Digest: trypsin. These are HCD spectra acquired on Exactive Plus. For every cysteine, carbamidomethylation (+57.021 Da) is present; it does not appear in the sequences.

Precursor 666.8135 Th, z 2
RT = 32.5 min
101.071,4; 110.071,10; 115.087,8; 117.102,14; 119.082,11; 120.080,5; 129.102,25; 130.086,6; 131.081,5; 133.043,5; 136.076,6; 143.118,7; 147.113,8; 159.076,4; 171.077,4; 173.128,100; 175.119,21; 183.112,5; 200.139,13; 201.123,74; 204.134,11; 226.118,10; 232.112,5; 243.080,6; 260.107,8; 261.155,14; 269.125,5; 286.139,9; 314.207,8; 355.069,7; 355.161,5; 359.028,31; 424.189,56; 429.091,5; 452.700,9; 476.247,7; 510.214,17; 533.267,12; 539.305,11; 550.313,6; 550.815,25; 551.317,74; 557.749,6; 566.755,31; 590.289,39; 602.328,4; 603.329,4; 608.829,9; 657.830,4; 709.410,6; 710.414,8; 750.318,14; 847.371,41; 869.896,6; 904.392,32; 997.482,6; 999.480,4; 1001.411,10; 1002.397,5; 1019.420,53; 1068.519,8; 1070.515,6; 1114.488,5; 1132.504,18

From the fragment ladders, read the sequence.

Precursor (2+) at m/z 666.8135: neutral mass 1331.612 Da.

For the y series, read from the C-terminus and start from water plus a proton (19.018):
y1 147.113: +128.095 = K
y2 204.134: +57.021 = G
y3 261.155: +57.021 = G
y5 476.247: +215.092 = possibly N + T, or Q + S
y6 533.267: +57.020 = G
y7 590.289: +57.022 = G
y8 750.318: +160.029 = C(+57.02)
y9 847.371: +97.053 = P
y10 904.392: +57.021 = G
y11 1019.420: +115.028 = maybe D
y12 1132.504: +113.084 = L/I
MH+ exceeds the last y ion by 200.12, corresponding to possibly L/I + S, or T + V

For the b series, read from the N-terminus and start from a proton (1.007):
b2 201.123: +200.116 = possibly L/I + S, or T + V
b3 314.207: +113.084 = L/I

These singly charged ions give only part of the sequence: [200.116 Da]L[115.028 Da]GPCGG[215.092 Da]GGK. Any L could be I.

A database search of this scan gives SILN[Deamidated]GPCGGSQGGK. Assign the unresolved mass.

SI accounts for the 200.116 gap (calc. 200.116).
N[Deamidated] accounts for the 115.028 gap (calc. 115.027).
SQ accounts for the 215.092 gap (calc. 215.091).
Its calculated mass is 1331.614 Da, and the precursor gives 1331.612.

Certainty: 99%
Peaks accounted for: a2 173.13, b2 201.12, y9++ 424.19, y11 1019.42, y9 847.37, y7 590.29, y10 904.39, y12++ 566.76, y1-H2O 129.10, y12 1132.50, y11++ 510.21, y3 261.16, y8 750.32, y6 533.27, y2 204.13, y11-H2O 1001.41, y10++ 452.70, internal LN[Deamidated]G 286.14, y1 147.11, b3 314.21, y5 476.25, y12-H2O++ 557.75, y1-NH3 130.09, y11-NH3 1002.40, y12-H2O 1114.49, b2-H2O 183.11, Imm-C(cam) 133.04, Imm-Q 101.07